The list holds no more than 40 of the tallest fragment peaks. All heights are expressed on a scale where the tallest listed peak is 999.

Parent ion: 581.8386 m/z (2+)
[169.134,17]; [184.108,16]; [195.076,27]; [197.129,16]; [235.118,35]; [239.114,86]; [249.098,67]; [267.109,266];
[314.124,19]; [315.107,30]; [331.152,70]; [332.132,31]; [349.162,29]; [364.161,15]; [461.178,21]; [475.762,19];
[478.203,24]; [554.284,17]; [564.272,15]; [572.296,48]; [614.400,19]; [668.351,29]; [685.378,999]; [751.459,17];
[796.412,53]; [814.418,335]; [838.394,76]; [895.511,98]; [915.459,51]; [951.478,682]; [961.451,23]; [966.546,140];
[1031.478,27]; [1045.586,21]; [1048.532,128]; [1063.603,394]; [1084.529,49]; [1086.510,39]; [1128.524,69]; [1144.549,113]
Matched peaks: 169.134 = a2+, 197.129 = b2+, 614.400 = y5+, 751.459 = y6+, 895.511 = y8+, 966.546 = y9+, 1045.586 = y10-H2O+, 1063.603 = y10+
Plausible peptides:
1. VPAGSHVRLNL	confident
Elemental formula: C51H87N17O14 | Theoretical neutral mass: 1161.6618 Da | Share of listed intensity explained: 17% | Taxon: Homo sapiens | Precursor neutral mass: 1161.663 Da
Likely interfering peptide: NPHEPWNRL, 2+, precursor 581.79. Ions: 349.162 = b3+, 478.203 = b4+, 685.378 = y5+, 814.418 = y6+, 951.478 = y7+, 1031.478 = b8+, 1048.532 = y8+

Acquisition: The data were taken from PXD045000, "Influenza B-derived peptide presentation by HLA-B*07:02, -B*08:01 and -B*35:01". The sample under study is from Homo sapiens. Recorded for this sample: strain: C1R.B*07:02; material: B-lymphoblastoid cells; genotype: transfected with HLA-B*07:02; treatment: uninfected; extract: HLA class I peptides immunopurified with W6/32 antibody; fraction: pool 7. No protease step here; the peptides were measured undigested. Recorded on Q Exactive.